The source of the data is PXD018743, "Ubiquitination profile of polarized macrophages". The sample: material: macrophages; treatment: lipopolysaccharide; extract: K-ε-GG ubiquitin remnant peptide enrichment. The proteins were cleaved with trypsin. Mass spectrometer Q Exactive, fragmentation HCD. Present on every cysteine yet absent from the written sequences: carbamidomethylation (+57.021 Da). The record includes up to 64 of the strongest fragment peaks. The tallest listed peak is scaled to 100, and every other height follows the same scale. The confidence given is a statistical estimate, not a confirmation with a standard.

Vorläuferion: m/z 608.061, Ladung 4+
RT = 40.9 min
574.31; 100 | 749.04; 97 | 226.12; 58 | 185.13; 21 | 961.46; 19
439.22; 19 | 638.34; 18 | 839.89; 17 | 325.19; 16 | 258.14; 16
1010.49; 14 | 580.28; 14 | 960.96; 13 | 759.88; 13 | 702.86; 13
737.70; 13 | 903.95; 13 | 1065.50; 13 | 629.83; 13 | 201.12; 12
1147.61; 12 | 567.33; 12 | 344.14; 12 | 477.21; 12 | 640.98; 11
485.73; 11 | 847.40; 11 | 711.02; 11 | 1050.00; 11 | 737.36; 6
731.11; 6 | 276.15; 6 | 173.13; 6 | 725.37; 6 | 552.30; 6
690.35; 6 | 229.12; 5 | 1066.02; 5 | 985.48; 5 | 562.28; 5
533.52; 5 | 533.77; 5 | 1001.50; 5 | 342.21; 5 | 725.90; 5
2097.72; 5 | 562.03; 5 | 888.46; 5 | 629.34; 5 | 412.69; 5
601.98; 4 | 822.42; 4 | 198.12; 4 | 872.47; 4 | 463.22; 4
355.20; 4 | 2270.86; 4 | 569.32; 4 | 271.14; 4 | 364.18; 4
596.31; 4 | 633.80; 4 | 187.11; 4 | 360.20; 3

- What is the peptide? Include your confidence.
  {"AIPQVK[GG]CNEQPNRVEIYEK": 0.99}

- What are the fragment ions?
  185.13 -> b2, 198.12 -> PQ-CO internal, 201.12 -> VE-CO internal, 226.12 -> PQ internal, 229.12 -> VE internal, 258.14 -> y2-H2O, 276.15 -> y2, 325.19 -> PQV internal, 342.21 -> VK[GG] internal, 439.22 -> y3, 552.30 -> y4, 562.03 -> y17^4, 567.33 -> PQVK[GG] internal, 574.31 -> y9^2, 596.31 -> PNRVE internal, 629.34 -> y10-H2O^2, 629.83 -> y10-NH3^2, 638.34 -> y10^2, 640.98 -> y14^3, 690.35 -> b11^2, 702.86 -> y11^2, 749.04 -> y17^3, 759.88 -> y12^2, 839.89 -> y13^2, 960.96 -> y14^2, 961.46 -> y14^2 iso1, 1001.50 -> y15-H2O^2, 1010.49 -> y15^2, 1066.02 -> y16-NH3^2, 1147.61 -> y9